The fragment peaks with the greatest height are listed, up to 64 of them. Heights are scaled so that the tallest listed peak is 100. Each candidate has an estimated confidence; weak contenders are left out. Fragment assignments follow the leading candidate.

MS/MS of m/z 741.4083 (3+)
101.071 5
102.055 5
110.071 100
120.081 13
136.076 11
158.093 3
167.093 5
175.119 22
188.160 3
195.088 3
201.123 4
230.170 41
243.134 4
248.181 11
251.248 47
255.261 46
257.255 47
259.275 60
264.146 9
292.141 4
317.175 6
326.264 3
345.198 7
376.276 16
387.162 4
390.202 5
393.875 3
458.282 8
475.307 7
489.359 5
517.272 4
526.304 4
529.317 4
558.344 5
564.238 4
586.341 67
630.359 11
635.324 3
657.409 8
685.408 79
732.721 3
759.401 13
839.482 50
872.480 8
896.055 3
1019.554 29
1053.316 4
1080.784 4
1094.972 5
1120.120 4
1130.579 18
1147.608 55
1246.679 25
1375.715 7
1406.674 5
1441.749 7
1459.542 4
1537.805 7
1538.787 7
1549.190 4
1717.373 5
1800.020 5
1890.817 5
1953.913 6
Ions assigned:
mz,ion
175.119,y1 +R
517.272,y4 +IND
630.359,y5 +I
759.401,y6 +E
872.480,y7 +L
1019.554,y8 +F
1147.608,y9 +Q
1246.679,y10 +V
1537.805,y13 +PGH
345.198,b1 +(+229.16)-D
458.282,b2 +I
586.341,b3 +Q
685.408,b4 +V
839.482,b6 +PG
158.093,y1-NH3
387.162,y3-NH3
1130.579,y9-NH3
558.344,a3
657.409,a4
167.093,internal GH-CO
195.088,internal GH
243.134,internal LE
292.141,internal PGH
390.202,internal FLE
101.071,imm. Q
102.055,imm. E
110.071,imm. H
120.081,imm. F
230.170,tag ion
ID: (+229.16)-DIQVPGHVQFLEIINDR (very strong)
Modified residues: a TMT 6/10/11-plex tag on the N-terminus
Elemental formula: C97[13C]4H161N26[15N]O29
Explained intensity: 62%
Bonds covered: 13 of 16
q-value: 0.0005
Precursor neutral mass: 2221.203 Da

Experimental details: Sample from Mytilus galloprovincialis. Sample conditions: run type: fraction series; material: gills; mixed conditions: control, solvent control (acetone) and TDCPP 10 µg/L at 7 and 28 days; extract: high pH reversed-phase peptide fraction; fraction: fraction 5. Protein cleavage by trypsin. MS used: LTQ Orbitrap Elite.